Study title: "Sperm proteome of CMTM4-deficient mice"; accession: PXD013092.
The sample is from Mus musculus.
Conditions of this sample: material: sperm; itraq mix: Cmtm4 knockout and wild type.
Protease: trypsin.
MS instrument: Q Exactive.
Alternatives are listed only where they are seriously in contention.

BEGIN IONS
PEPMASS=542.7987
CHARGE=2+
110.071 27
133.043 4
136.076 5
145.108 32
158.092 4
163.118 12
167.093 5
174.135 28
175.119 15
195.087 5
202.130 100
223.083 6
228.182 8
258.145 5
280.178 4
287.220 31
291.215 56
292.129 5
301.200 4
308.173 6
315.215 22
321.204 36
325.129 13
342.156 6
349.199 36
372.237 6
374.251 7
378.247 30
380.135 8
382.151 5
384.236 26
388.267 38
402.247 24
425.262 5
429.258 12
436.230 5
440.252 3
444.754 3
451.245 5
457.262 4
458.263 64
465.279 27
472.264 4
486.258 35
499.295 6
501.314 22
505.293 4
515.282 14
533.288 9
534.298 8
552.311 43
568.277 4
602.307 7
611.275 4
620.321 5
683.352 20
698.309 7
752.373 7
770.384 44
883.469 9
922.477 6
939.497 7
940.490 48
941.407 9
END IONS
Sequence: [iTRAQ4plex]-GISMSSSK[iTRAQ4plex] (99%)
Calculated mass: 1083.5838 Da
Precursor error: -0.9 ppm
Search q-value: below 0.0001
Protein: Talin-1 (Tln1, P26039)
Location: 1307-1314
Protein's organism: Mus musculus
Ions assigned:
- 202.13: b1
- 291.22: y1
- 770.38: y6
- 552.31: y4
- 145.11: cleaved tag
- 287.22: a2
- 378.25: y2
- 174.14: a1
- 465.28: y3
- 384.24: b3-H2O
- 402.25: b3
- 315.22: b2
- 683.35: y5
- 515.28: b4-H2O
- 883.47: y7
- 533.29: b4
- 534.30: y4-H2O
- 752.37: y6-H2O
- 374.25: a3
- 602.31: b5-H2O
- 620.32: b5
- 505.29: a4